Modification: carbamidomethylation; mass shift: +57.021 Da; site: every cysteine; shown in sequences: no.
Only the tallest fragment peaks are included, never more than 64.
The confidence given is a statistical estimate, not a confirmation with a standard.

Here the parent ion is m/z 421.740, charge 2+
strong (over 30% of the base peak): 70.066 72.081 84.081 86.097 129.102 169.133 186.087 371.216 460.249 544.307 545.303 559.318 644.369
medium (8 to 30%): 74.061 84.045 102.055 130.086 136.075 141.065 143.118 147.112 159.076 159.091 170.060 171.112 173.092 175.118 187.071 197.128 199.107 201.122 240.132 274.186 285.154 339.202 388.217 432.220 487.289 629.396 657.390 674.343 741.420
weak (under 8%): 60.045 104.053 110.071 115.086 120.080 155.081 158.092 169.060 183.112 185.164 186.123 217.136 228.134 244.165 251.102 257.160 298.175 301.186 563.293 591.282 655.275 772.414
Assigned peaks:
mz,ion
70.066,imm. P
72.081,imm. V
74.061,a1
84.045,imm. E-H2O
86.097,imm. L/I
102.055,imm. E
158.092,y1-NH3
169.133,internal-PV-CO
171.112,a2
175.118,y1
197.128,internal-PV
199.107,b2
298.175,b3
371.216,y6²⁺
432.220,y3
545.303,y4
644.369,y5
741.420,y6
Match: TPVLQER (confident, 99%)
Modifications: none; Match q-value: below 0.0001; Order not fixed by the main ion series: Q5-E6

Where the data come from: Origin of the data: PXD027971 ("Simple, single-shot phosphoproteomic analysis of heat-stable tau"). The study's record names Macaca mulatta and Rattus norvegicus. Recorded for this sample: material: dorsolateral prefrontal cortex; time: 19.5 years of age; age group: aged, low tau phosphorylation; extract: heat-stable fraction, total lysate (unenriched). The proteins had been digested by trypsin. Acquired on Q Exactive.